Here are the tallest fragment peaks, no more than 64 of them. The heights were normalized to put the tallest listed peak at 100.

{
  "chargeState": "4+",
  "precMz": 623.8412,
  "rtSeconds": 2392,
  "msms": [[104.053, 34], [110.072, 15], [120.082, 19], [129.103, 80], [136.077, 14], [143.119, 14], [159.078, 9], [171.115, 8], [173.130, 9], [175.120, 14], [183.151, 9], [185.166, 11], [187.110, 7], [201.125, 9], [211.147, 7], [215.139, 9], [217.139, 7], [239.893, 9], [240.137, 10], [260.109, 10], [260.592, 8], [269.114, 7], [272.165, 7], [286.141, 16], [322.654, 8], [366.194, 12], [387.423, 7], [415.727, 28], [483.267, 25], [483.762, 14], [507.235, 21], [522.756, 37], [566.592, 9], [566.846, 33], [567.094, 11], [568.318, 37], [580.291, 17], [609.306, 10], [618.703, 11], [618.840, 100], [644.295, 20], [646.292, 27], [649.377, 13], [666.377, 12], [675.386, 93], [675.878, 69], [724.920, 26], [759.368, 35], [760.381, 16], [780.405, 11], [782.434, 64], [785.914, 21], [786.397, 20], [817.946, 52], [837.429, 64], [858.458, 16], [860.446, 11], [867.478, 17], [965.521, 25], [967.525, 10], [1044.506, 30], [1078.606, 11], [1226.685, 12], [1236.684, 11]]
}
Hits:
1. MQEKEIVADVLTGLKGSLGNYAR (confidence 99%)
Explained intensity: 61%
Backbone bonds with an ion: 15 of 22
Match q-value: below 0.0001
Precursor neutral mass: 2491.336 Da
Residues whose order the peaks leave open: M1-Q2, E3-E5, S17-L18, G19-A22
Interpreted peaks: 104.053 is imm M, 136.077 is imm Y, 143.119 is internal VA-CO, 159.078 is internal TG, 171.115 is internal VA, 173.130 is internal SL-CO, 175.120 is y(1), 201.125 is internal SL, 215.139 is internal LT, 260.109 is b(2), 286.141 is internal VAD, 483.267 is y(9)^2+, 522.756 is b(9)^2+, 568.318 is y(11)^2+, 580.291 is y(5), 618.840 is y(12)^2+, 646.292 is b(5), 666.377 is y(13)-H2O^2+, 675.386 is y(13)^2+, 724.920 is y(14)^2+, 759.368 is b(6), 780.405 is y(7), 782.434 is y(15)^2+, 817.946 is y(16)^2+, 837.429 is y(8), 858.458 is b(7), 867.478 is y(17)^2+, 965.521 is y(9), 1044.506 is b(9), 1078.606 is y(10), 1236.684 is y(12)

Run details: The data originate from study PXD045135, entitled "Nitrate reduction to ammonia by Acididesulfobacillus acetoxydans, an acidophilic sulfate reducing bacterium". The material is from Acididesulfobacillus acetoxydans. Sample details: strain: DSM 29876; material: cells; medium: anoxic basal medium with glycerol and yeast extract; time: mid-exponential phase; treatment: sulfate as electron acceptor (20 mM sulfate). Peptides were produced with trypsin as the protease. Acquisition details: instrument Orbitrap Exploris 480, fragmentation HCD.